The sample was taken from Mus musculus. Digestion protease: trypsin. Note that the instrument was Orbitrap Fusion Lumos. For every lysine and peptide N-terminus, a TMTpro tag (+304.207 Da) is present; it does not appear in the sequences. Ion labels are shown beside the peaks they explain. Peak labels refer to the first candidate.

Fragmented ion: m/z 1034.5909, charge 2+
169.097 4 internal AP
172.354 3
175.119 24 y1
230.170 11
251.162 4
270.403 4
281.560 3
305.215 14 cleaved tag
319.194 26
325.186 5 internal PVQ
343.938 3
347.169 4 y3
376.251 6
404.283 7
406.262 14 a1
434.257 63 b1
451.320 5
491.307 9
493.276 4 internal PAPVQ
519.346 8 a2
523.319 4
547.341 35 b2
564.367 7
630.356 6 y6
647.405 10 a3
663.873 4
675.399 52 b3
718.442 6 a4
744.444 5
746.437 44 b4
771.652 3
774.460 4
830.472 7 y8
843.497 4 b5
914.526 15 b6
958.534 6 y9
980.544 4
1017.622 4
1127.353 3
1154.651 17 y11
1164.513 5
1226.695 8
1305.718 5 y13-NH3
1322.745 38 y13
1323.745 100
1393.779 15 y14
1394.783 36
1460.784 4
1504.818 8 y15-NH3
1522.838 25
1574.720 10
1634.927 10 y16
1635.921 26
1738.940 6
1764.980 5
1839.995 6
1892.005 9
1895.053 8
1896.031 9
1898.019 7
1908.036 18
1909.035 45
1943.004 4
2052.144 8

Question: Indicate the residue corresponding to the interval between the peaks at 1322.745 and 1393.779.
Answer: The gap is 71.034, which matches alanine (A), residue mass 71.037.

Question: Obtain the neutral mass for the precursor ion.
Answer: Neutral mass = 2 × (m/z − 1.00728) = 2067.167 Da.

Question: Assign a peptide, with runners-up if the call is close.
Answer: ELQAPAPVQSLGLLGDR
P(correct): 99%